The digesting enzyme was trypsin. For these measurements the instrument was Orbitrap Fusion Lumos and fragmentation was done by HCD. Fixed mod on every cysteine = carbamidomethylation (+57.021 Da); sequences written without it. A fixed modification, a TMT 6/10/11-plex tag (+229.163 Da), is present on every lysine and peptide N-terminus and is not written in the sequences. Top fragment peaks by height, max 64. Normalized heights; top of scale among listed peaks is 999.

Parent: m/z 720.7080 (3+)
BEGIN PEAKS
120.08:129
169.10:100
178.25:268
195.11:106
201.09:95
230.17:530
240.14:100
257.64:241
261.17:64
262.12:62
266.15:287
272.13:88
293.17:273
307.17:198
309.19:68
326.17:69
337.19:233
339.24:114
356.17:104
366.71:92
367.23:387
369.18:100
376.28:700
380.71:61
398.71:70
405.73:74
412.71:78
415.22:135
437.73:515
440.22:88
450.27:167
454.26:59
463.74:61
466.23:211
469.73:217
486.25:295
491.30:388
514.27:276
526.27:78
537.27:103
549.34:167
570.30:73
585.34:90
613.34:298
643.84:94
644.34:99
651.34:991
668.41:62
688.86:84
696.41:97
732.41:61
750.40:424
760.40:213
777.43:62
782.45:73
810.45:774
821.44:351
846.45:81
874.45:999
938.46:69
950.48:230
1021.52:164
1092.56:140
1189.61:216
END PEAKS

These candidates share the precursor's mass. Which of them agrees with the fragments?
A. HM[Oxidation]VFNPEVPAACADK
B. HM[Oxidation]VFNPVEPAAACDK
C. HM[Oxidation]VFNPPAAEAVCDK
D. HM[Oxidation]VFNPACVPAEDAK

Best fit: C
A count of matched b and y ions gives 14 for A, 16 for B, 22 for C and 13 for D.

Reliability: 99%
Assigned peaks:
- 120.08: imm F
- 169.10: internal-PA
- 195.11: internal-PP
- 201.09: internal-AE
- 230.17: cleaved tag
- 240.14: internal-PAA
- 257.64: b2^2
- 262.12: internal-FN
- 266.15: internal-PPA
- 272.13: internal-AAE
- 307.17: b3^2
- 326.17: y3^2
- 337.19: internal-PPAA
- 339.24: a1
- 367.23: b1
- 369.18: internal-PAAE
- 376.28: y1
- 380.71: b4^2
- 437.73: b5^2
- 440.22: internal-PAAEA
- 450.27: b2-64
- 466.23: internal-PPAAE
- 486.25: b6^2
- 491.30: y2
- 514.27: b2
- 537.27: internal-PPAAEA
- 549.34: b3-64
- 570.30: b8^2
- 585.34: a3
- 613.34: b3
- 643.84: y10^2
- 644.34: y10^2 isotope
- 651.34: y3
- 696.41: b4-64
- 732.41: a4
- 750.40: y4
- 760.40: b4
- 810.45: b5-64
- 821.44: y5
- 846.45: a5
- 874.45: b5
- 950.48: y6
- 1021.52: y7
- 1092.56: y8
- 1189.61: y9